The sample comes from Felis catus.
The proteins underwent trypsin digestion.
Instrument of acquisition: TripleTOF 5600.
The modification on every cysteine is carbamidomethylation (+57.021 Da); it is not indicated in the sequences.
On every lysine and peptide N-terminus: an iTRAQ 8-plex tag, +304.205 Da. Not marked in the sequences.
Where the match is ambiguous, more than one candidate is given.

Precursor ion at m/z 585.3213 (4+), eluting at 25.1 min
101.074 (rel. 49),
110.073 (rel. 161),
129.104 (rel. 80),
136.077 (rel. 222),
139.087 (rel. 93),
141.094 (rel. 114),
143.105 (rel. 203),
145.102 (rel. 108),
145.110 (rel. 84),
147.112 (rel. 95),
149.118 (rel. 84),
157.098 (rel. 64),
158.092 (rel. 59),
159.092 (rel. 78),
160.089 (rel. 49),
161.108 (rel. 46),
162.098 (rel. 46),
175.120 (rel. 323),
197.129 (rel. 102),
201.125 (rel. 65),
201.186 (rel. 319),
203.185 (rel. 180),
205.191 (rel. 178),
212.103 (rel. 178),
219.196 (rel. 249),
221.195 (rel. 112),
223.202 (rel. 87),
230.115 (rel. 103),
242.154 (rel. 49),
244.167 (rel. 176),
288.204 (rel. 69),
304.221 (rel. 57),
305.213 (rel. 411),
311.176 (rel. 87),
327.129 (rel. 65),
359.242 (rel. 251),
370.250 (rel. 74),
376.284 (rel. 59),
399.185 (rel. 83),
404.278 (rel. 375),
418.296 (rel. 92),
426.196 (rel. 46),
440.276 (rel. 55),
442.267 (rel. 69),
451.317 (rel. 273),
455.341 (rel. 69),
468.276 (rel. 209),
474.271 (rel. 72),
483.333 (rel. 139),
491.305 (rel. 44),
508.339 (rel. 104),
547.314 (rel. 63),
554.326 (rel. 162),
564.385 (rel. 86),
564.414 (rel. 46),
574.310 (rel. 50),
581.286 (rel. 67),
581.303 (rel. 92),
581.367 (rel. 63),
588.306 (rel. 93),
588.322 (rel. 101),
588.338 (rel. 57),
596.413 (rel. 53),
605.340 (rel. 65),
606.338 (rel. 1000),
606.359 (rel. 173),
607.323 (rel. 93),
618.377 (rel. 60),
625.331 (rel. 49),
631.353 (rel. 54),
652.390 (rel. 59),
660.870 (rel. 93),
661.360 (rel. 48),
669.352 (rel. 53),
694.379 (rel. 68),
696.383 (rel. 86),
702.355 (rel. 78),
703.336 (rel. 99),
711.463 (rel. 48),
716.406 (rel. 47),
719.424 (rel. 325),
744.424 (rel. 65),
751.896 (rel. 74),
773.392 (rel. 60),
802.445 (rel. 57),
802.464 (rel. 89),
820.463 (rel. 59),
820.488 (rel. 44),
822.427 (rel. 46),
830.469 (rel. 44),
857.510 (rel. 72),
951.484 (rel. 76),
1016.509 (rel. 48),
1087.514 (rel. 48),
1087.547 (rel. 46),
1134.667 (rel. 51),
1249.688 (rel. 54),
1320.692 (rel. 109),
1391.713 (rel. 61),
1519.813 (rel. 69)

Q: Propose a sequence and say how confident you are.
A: VSDLTQAANKNNDALR
Confidence: 99%

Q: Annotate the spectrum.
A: y1-NH3+ (158.092); y1+ (175.120); y2+ (288.204); tag ion (305.213); y3+ (359.242); a1+ (376.284); b1+ (404.278); y4+ (474.271); b2+ (491.305); y5+ (588.306); b3-H2O+ (588.322); b3+ (606.338); y6+ (702.355); b4+ (719.424); b5-H2O+ (802.464); b5+ (820.463); y7+ (1134.667)

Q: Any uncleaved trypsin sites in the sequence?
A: No cut occurred after K10, so the count is 1.